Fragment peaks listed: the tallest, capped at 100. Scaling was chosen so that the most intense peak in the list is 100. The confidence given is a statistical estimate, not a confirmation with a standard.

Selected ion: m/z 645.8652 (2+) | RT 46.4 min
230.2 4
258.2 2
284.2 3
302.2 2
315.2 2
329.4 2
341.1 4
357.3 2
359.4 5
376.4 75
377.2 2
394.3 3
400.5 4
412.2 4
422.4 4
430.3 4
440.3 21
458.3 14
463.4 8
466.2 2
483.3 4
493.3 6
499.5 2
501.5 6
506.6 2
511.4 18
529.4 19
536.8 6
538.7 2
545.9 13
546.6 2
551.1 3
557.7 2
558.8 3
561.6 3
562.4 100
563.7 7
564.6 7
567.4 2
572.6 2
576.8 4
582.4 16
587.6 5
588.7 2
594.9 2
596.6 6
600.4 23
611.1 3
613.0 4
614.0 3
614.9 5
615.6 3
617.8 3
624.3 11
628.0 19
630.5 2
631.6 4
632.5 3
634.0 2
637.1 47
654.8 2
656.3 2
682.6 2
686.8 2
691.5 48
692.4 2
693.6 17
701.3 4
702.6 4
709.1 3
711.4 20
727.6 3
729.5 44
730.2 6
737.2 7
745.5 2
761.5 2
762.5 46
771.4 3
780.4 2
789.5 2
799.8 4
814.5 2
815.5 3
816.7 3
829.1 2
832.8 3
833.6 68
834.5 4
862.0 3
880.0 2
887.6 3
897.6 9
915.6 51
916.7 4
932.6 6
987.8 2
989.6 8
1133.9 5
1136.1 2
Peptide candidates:
- VTTGVAAEWK(tmt) (99%)
Elemental formula: C56[13C]4H96N13[15N]O17 | Theoretical neutral mass: 1289.7182 Da | Mass error: -1.9 ppm | Intensity explained: 70% | Backbone bonds with an ion: 8 of 9 | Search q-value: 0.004 | From protein: NADH-ubiquinone oxidoreductase 75 kDa subunit, mitochondrial (Ndufs1, Q91VD9) | Residues: 502-511 | Neutral mass: 1289.716 Da | Order not shown by the fragments: V1-T2
Fragment ions: b3-H2O (284.2), y1 (376.4), a5 (430.3), b5-H2O (440.3), b5 (458.3), b6-H2O (511.4), b6 (529.4), y8++ (545.9), y2 (562.4), b7-H2O (582.4), b7 (600.4), p-H2O++ (637.1), y3 (691.5), y3 M+1 (692.4), b8-H2O (711.4), b8 (729.5), y4-NH3 (745.5), y4 (762.5), y5-H2O (815.5), y5 (833.6), y5 M+1 (834.5), b9-H2O (897.6), b9 (915.6), b9 M+1 (916.7), y6 (932.6), y7 (989.6)

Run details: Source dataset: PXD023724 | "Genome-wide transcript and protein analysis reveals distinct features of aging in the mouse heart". organism=Mus musculus. Recorded for this sample: strain: Diversity Outbred; material: heart; mixed in run: 10 mice of ages 6, 12 and 18 months, both sexes. The protease here was trypsin. Fragment spectra were generated by CID and measured on Orbitrap Fusion. Low-resolution MS/MS; allow 0.5 m/z on fragment masses.